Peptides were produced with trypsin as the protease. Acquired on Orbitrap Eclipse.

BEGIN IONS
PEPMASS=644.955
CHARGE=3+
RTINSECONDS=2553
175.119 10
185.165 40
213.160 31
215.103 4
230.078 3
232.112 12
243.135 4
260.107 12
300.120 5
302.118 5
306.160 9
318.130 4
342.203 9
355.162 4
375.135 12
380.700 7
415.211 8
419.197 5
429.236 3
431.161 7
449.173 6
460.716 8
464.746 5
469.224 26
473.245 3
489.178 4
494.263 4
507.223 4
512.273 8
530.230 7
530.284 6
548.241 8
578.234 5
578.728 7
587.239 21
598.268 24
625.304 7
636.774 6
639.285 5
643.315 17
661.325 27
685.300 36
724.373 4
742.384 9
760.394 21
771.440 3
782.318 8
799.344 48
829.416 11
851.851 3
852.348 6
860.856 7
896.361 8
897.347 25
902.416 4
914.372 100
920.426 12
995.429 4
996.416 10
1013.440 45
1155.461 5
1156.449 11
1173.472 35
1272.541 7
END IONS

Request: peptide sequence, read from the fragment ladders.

In neutral form, the 3+ precursor at m/z 644.955 has a mass of 1931.843 Da.

Reading the y ions from the C-terminus, with water plus a proton (19.018) as the start:
y1 175.119: +156.101 = R
y2 306.160: +131.041 = M
y3 469.224: +163.064 = Y
y4 598.268: +129.044 = E
y5 685.300: +87.032 = S
y6 799.344: +114.044 = N
y7 914.372: +115.028 = D
y8 1013.440: +99.068 = V
y9 1173.472: +160.032 = C(+57.02)
y10 1272.541: +99.069 = V
What is left from the last y ion to MH+: 660.31 = a gap that this step does not resolve

b ions, from the N-terminus, starting at a proton (1.007):
b2 213.160: +212.153 = a gap that could be L/I + V
b3 342.203: +129.043 = E
b4 429.236: +87.033 = S
b5 530.284: +101.048 = T
b6 661.325: +131.041 = M
b7 760.394: +99.069 = V
b8 920.426: +160.032 = C(+57.02)

What the steps support is [gap 212.153]ESTMVC(cam)VDNSEYMR; they leave the rest open.

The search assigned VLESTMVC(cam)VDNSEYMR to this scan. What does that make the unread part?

212.153 Da is VL, whose residues add up to 212.152.
Its calculated mass is 1931.843 Da, and the precursor gives 1931.843.

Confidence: 0.99
Ion assignments: y1 (175.119), y2 (306.160), y3 (469.224), y4 (598.268), y5 (685.300), y6 (799.344), y7 (914.372), y8 (1013.440), y8^2 (507.223), y9 (1173.472), y9^2 (587.239), y10 (1272.541), y10^2 (636.774), y14^2 (860.856), b2 (213.160), b3 (342.203), b4 (429.236), b5 (530.284), b6 (661.325), b7 (760.394), b8 (920.426), y6-17 (782.318), y7-18 (896.361), y7-17 (897.347), y7-17^2 (449.173), y8-18 (995.429), y8-17 (996.416), y9-18 (1155.461), y9-17 (1156.449), y9-18^2 (578.234), y9-17^2 (578.728), y14-18^2 (851.851), y14-17^2 (852.348), b5-18 (512.273), b6-18 (643.315), b7-18 (742.384), b8-18 (902.416), a2 (185.165), precursor-17^3 (639.285), int VD (215.103), int DN (230.078), int VC(cam)-28 (232.112), int LE (243.135), int VC(cam) (260.107), int EST-18 (300.120), int EST (318.130), int C(cam)VD (375.135), int STMV (419.197), int C(cam)VDN (489.178)